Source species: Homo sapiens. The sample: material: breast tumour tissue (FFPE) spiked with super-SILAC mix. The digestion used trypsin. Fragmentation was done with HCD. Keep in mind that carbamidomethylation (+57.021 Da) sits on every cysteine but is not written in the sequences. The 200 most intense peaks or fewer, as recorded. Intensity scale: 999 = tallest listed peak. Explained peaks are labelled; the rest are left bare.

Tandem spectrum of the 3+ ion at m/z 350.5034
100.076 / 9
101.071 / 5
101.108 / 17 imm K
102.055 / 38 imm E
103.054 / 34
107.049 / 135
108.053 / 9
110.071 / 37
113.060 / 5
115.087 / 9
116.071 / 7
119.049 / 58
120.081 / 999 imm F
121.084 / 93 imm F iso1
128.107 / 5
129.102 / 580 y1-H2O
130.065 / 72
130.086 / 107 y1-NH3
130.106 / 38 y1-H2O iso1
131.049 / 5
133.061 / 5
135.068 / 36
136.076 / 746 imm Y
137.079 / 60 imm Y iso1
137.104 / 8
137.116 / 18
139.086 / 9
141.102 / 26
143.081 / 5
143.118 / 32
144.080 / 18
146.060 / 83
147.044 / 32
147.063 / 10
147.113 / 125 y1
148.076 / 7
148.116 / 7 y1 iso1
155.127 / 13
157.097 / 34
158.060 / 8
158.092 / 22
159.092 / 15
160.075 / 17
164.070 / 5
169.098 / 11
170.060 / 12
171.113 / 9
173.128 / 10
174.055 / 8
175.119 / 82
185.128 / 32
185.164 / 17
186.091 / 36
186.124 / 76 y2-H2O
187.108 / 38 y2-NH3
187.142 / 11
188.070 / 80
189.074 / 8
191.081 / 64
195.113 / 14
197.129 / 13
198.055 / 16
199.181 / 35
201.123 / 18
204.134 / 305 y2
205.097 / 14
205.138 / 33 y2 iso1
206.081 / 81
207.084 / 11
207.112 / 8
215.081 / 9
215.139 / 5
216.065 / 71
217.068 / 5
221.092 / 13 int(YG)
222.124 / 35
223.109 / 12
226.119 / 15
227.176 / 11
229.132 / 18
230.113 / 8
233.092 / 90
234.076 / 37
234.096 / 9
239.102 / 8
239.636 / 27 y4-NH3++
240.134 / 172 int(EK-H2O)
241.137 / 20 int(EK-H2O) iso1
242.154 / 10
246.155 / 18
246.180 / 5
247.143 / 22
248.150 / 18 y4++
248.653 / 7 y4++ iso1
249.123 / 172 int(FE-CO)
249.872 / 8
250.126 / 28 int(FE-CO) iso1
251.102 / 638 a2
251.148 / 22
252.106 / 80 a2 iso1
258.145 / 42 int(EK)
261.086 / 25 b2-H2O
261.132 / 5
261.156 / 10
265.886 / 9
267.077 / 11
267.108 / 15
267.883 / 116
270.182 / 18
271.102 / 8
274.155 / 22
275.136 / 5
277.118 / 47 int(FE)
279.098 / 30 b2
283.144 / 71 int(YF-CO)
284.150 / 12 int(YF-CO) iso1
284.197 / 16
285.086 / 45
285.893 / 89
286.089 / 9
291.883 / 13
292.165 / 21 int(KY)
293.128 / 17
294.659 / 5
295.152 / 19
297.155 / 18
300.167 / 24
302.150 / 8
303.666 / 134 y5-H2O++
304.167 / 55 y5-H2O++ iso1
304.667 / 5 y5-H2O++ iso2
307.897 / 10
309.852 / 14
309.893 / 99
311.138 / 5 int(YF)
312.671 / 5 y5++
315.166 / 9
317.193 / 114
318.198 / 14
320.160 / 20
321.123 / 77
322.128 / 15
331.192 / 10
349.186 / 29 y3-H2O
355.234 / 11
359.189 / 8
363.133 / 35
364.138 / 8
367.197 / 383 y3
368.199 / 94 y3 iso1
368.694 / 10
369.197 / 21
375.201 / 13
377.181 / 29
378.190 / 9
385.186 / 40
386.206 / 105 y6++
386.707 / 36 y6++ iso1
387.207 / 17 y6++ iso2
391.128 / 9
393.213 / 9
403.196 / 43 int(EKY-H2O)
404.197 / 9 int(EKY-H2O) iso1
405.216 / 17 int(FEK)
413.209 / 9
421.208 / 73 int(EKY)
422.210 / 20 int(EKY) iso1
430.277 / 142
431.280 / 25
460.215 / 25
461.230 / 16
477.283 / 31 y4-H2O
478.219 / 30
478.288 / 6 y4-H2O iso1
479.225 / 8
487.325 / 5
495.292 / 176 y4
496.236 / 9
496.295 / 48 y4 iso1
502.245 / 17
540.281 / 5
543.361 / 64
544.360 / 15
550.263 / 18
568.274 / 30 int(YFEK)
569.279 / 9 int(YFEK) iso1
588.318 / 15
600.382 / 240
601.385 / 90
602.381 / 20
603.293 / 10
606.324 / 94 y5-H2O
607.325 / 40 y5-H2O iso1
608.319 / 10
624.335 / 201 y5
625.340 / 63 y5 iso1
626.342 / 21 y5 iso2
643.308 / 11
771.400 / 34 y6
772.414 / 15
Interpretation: DYFEKYGK
Est. probability: 99%
PTMs: none
Chemical formula: C50H68N10O15
Mass error: +1.7 ppm
Share of listed intensity explained: 64%
Backbone bonds with an ion: 6 of 7
Source protein: Heterogeneous nuclear ribonucleoprotein A3 (HNRNPA3, P51991)
Protein's organism: Homo sapiens
Neutral mass: 1048.488 Da
Order not fixed by the main ion series: D1-Y2